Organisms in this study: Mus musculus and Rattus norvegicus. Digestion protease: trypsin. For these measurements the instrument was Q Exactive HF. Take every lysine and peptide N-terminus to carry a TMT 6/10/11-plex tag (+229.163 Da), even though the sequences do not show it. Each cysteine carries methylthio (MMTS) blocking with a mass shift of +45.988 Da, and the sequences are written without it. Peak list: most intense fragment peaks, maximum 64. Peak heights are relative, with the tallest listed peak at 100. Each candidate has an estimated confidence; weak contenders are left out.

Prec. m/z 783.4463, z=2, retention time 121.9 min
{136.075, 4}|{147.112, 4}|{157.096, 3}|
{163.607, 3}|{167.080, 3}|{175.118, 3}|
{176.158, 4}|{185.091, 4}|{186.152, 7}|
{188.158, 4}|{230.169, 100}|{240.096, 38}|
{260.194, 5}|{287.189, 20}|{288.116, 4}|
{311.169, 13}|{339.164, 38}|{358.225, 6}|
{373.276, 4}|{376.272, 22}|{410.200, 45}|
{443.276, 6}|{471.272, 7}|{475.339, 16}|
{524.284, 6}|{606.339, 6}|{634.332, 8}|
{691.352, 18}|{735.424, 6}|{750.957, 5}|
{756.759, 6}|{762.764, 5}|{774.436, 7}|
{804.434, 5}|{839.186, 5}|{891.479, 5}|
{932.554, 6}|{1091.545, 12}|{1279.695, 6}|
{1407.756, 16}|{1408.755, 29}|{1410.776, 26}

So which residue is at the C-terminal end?
K, that is, lysine.

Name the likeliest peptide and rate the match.
1. GPSYGLSAEVK: 99%

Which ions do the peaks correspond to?
intact tag at 230.17, y1 at 376.27, b1 at 287.19, b5 at 691.35, y2 at 475.34, b9 at 1091.55, b4 at 634.33, prec-H2O++ at 774.44, b3 at 471.27, a4 at 606.34, a3 at 443.28, y7 at 932.55, y10 at 1279.70, b6 at 804.43, Imm-Y at 136.08, internal SAE at 288.12

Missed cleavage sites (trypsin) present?
Zero missed sites.

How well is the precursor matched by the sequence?
The computed m/z is 783.4506; the error is therefore -5.5 ppm.

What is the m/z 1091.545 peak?
m/z 1091.545 corresponds to b9, i.e. the first 9 residues (GPSYGLSAE), charge 1+.

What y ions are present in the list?
y1, y2, y7 and y10.